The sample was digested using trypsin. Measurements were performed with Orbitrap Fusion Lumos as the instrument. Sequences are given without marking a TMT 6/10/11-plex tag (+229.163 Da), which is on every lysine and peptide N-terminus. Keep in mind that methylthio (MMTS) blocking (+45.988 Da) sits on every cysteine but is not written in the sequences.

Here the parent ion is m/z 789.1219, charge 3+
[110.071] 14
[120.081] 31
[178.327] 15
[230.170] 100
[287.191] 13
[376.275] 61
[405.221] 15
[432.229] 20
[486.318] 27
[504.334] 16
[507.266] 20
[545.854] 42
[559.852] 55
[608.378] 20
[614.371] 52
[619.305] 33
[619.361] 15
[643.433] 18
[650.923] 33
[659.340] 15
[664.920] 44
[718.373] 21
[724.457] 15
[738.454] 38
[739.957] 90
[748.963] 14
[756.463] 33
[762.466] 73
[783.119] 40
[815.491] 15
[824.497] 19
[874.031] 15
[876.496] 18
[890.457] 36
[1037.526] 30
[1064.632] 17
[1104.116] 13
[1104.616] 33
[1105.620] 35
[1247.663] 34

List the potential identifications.
GLVDKFPLFTAVY(+79.97)K
Posterior probability: 99%

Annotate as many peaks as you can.
230.170 whole tag, 376.275 y1, 559.852 b6^2+, 614.371 b4, 664.920 b8^2+, 783.119 precursor-18^3+, 738.454 b9^2+, 890.457 y5, 1247.663 y8, 756.463 precursor-98^3+, 619.305 y2, 120.081 imm(F), 1037.526 y6, 486.318 b5^2+, 718.373 y3, 608.378 b7^2+, 824.497 b11^2+, 876.496 y10^2+, 815.491 b11-18^2+, 874.031 b12^2+, 287.191 b1

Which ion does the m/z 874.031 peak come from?
The annotation at m/z 874.031 is b12^2+, which stands for the first 12 residues (GLVDKFPLFTAV), charge 2+.

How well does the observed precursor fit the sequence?
The deviation from the calculated m/z of 789.1228 is -1.2 ppm.

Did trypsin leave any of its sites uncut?
Missed cleavages: 1; C-terminal to K5.